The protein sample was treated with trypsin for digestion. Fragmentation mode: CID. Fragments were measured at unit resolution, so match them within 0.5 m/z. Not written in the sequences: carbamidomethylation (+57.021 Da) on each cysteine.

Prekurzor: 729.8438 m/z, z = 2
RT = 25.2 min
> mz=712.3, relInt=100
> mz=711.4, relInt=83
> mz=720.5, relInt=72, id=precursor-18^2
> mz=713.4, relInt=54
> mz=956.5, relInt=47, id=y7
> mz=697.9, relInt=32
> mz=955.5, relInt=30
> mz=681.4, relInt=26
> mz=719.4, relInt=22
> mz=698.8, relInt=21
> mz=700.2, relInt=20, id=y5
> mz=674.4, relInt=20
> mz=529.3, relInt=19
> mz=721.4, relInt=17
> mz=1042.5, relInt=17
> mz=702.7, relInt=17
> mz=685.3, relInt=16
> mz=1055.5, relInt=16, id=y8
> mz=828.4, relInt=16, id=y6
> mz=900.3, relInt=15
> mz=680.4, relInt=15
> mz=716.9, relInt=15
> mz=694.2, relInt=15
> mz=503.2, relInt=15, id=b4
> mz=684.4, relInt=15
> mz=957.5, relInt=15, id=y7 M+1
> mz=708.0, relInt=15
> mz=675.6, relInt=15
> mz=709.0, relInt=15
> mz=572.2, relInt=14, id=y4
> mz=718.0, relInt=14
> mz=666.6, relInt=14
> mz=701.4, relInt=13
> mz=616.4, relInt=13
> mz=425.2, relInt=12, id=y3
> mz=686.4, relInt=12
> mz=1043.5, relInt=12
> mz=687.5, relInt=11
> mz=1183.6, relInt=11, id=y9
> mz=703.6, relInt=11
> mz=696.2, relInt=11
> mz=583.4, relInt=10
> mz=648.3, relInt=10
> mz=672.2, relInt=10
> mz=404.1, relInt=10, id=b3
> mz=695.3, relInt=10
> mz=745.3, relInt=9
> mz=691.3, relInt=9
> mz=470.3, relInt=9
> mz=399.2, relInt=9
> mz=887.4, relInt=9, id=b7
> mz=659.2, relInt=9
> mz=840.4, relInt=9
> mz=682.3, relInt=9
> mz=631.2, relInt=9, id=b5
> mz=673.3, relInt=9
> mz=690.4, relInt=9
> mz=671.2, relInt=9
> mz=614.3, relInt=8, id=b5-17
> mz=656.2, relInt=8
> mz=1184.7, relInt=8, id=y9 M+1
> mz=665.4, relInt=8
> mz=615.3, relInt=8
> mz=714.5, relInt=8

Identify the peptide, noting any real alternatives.
M[Oxidation]QQVQQQFYSR - confident, 99%

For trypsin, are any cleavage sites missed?
No missed cleavages.

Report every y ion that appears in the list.
y3, y4, y5, y6, y7, y8 and y9.

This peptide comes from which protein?
RWP-RK domain-containing protein (CHLRE_04g218050v5, A0A2K3DU19), residues 1359 to 1369.

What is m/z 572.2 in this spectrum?
m/z 572.2: y4, the last 4 residues (FYSR), charge 1+.